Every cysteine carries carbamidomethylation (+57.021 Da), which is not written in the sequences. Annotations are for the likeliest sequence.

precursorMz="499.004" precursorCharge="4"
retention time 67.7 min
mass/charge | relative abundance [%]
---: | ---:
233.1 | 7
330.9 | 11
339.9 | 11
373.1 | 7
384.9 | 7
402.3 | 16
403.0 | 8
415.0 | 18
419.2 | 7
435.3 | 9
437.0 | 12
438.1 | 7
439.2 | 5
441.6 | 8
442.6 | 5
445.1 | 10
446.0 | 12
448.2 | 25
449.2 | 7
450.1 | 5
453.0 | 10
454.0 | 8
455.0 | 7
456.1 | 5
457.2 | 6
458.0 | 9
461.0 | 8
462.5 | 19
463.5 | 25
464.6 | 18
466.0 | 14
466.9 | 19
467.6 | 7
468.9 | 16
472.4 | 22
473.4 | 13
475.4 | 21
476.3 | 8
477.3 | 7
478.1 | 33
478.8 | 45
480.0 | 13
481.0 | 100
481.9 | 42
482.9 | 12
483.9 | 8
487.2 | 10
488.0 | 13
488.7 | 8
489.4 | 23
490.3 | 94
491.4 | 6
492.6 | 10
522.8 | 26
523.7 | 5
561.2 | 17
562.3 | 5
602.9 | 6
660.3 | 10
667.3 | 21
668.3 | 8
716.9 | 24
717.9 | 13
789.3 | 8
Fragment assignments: 448.2 = y4, 561.2 = y5 +L, 660.3 = y6 +V, 789.3 = y7 +E, 475.4 = y8++ +C, 602.9 = b11++, 667.3 = b12++ +E, 716.9 = b13++ +V, 522.8 = b10++ or y9-H2O++, 449.2 = y4 isotope, 562.3 = y5 isotope
Proposed peptide: VHDHSAVQGICEVLPFGK (very likely)
Chemical formula: C88H137N25O26S | Monoisotopic mass: 1991.9887 Da | Neutral mass: 1991.987 Da | Residues the ladder does not order: V1-I10, P15-K18

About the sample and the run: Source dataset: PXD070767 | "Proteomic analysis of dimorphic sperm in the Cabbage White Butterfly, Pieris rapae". The sample was obtained from Pieris rapae rapae. Recorded for this sample: health: wild-caught adult male. Proteolysis was carried out with trypsin. Which instrument and fragmentation? Orbitrap Fusion Lumos and CID. Fragments were measured at unit resolution, so match them within 0.5 m/z.